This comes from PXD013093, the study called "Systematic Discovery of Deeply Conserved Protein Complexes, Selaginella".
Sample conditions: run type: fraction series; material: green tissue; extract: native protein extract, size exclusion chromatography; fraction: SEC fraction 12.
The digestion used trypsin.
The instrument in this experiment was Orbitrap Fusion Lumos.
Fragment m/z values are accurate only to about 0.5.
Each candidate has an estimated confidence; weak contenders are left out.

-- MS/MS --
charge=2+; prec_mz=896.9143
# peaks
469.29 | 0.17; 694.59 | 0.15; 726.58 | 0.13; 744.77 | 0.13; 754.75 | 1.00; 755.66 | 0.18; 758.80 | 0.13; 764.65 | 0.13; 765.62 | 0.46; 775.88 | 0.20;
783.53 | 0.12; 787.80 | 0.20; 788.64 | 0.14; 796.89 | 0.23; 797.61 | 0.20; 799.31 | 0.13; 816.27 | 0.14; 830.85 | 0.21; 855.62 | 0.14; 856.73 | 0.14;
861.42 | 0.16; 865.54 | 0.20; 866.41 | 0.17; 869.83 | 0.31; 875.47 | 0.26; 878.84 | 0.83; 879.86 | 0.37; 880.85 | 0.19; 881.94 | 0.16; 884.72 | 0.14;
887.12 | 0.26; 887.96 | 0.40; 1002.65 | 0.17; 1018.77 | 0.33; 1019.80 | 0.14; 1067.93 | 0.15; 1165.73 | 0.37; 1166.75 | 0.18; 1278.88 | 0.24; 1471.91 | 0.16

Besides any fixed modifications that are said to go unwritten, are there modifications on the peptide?
Yes, namely oxidation on M7.

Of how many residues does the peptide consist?
The peptide has 14 residues.

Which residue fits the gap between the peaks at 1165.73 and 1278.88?
The difference is 113.15, which corresponds to leucine or isoleucine (L/I), residue mass 113.08.

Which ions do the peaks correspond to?
469.29 is y3 +FFR | 726.58 is y5 +EQ | 855.62 is y6 +E | 1018.77 is y7 +Y | 1165.73 is y8 +M[+15.9949] | 1278.88 is y9 +L | 1067.93 is b9 | 1471.91 is b12 +EQF | 887.96 is p-H2O++ | 1019.80 is y7 isotope | 1166.75 is y8 isotope

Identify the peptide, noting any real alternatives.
{"SIQDALM[+15.9949]YEEQFFR": "almost certain"}

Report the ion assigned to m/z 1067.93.
The peak at m/z 1067.93 is assigned to b9, which represents the first 9 residues (SIQDALMYE), charge 1+.

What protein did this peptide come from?
Dynamin GTPase (SELMODRAFT_437242, D8QPL2), residues 269 to 282 (other genes whose proteins hold it: 1).

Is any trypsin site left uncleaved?
No, none.

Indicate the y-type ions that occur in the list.
y3, y5, y6, y7, y8 and y9.